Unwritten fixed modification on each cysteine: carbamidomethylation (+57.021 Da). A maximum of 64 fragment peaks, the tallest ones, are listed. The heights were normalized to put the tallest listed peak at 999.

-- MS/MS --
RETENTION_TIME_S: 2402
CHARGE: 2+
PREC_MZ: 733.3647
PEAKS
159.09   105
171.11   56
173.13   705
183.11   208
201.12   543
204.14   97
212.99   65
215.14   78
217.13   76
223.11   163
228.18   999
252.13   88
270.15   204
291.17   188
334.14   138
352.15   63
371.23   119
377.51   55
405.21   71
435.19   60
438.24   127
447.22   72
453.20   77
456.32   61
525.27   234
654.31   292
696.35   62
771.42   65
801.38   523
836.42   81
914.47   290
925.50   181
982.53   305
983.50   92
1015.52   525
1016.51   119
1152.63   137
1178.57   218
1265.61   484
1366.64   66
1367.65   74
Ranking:
- VTSYTLFESFSGK 99%
Formula: C68H100N14O22 | Error: +0.8 ppm | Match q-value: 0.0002 | Protein's organism: Equus caballus | Order not fixed by the main ion series: G12-K13
Peak identities:
mz,ion
204.14,y2 +GK
291.17,y3 +S
438.24,y4 +F
525.27,y5 +S
654.31,y6 +E
801.38,y7 +F
914.47,y8 +L
1015.52,y9 +T
1178.57,y10 +Y
1265.61,y11 +S
1366.64,y12 +T
201.12,b2 +VT
183.11,b2-H2O
270.15,b3-H2O
173.13,a2
215.14,int TL
334.14,int TSY-H2O
352.15,int TSY
453.20,int TSYT

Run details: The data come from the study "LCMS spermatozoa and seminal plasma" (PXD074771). The sample derives from Equus caballus. Sample details: material: spermatozoa (semen pellet). For digestion, trypsin was used. The instrument in this experiment was Q Exactive HF; ions were fragmented by HCD.